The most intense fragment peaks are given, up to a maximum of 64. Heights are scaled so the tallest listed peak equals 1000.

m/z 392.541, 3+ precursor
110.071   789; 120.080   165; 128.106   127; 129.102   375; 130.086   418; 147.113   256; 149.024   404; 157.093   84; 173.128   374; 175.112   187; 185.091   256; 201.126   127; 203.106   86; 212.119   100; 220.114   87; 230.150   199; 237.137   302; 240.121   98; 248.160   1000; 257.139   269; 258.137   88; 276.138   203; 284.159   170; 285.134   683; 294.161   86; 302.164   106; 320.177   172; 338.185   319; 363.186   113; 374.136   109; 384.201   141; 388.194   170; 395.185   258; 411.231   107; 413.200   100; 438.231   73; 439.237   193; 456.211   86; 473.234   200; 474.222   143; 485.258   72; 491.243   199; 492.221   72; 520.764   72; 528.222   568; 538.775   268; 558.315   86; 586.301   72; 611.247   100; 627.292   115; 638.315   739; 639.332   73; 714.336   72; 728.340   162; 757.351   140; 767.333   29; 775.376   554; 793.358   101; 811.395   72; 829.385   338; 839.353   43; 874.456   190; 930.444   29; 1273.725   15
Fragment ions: 147.113 = y1 +K, 248.160 = y2 +T, 363.186 = y3 +D, 491.243 = y4 +Q, 638.315 = y5 +F, 775.376 = y6 +H, 388.194 = y6 2+, 874.456 = y7 +V, 538.775 = y9 2+ +TT, 201.126 = b2 +VT, 129.102 = y1-H2O, 130.086 = y1-NH3, 230.150 = y2-H2O, 473.234 = y4-H2O, 474.222 = y4-NH3, 757.351 = y6-H2O, 284.159 = b3-H2O, 456.211 = b8-NH3 2+, 173.128 = a2, 237.137 = int(VH), 257.139 = int(HF-CO), 285.134 = int(HF), 338.185 = int(TVH), 528.222 = int(HFQD), 110.071 = imm(H), 120.080 = imm(F)
Proposed peptide: VTTVHFQDTK
Estimated confidence: 0.99
Not ruled out: none close
Molecular formula: C52H82N14O17; Explained intensity: 66%; Cleavages seen: 9 of 9; Measured neutral mass: 1174.601 Da; Stretches of unproven order: none

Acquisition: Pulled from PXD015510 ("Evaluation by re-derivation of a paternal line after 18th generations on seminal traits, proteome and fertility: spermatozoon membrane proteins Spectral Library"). Sample organism: Oryctolagus cuniculus cuniculus. The sample: strain: paternal line R; material: spermatozoa. Digestion enzyme: trypsin. Analysis was carried out on TripleTOF 5600.